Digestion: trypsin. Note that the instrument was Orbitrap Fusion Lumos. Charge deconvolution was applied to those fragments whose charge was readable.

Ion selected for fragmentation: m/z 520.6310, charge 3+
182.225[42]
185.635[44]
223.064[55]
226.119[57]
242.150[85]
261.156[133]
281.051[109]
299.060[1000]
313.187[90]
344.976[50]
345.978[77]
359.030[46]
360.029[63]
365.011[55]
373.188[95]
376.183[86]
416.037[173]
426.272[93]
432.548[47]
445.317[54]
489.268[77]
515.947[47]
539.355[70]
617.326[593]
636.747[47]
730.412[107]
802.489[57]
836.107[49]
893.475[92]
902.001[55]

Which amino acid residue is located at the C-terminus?
It is lysine (K).

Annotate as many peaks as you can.
261.156: y_2+
376.183: y_3+
489.268: y_4+
617.326: y_6+
730.412: y_7+
893.475: y_8+
313.187: b_3+
426.272: b_4+
539.355: b_5+
242.150: int(LGA)

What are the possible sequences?
1. AIQLLQYLGALDNK 0.99

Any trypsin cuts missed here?
It has none.

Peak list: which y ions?
y2, y3, y4, y6, y7 and y8.